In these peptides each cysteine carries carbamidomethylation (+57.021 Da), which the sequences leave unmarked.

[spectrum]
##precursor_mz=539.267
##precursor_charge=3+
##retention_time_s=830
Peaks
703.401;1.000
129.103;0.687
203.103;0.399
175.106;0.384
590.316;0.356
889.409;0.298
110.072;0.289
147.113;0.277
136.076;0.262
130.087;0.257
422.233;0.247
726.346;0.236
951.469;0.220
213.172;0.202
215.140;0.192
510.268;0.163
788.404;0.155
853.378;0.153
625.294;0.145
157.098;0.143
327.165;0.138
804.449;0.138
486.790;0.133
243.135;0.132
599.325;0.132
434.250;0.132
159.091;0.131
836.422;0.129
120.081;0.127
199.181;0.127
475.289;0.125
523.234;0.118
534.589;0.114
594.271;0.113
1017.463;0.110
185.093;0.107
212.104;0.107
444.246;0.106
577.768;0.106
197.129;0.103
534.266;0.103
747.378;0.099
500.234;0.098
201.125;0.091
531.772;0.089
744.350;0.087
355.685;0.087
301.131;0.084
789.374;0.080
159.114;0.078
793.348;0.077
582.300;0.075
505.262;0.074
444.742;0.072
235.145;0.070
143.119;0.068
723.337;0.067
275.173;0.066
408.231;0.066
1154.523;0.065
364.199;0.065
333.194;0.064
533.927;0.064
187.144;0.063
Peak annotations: {"110.072": "imm H", "136.076": "imm Y", "355.685": "b6-NH3++", "364.199": "b6++", "500.234": "y8-H2O++", "510.268": "y4", "577.768": "y9++", "582.300": "b5-NH3", "599.325": "b5", "625.294": "y5", "726.346": "y6", "744.350": "y12++", "889.409": "y7", "1017.463": "y8", "1154.523": "y9"}
Likeliest peptide: KAVYHQYTDATYR, probability 0.99
Mods: none
Chemical formula: C73H106N20O22
Calculated monoisotopic mass: 1614.7791 Da
Explained intensity: 21%
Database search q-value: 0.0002
Source protein: ferroxidase (cp, Q7ZU12)
Position in protein: 72-84
Protein's organism: Danio rerio
Stretches of unproven order: A2-Y4, A10-R13

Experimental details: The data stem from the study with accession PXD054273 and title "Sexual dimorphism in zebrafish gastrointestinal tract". The sample comes from Danio rerio. Experimental condition: material: gastrointestinal tract. The protein sample was treated with trypsin for digestion. Spectra were acquired by HCD fragmentation; the instrument was Q Exactive HF.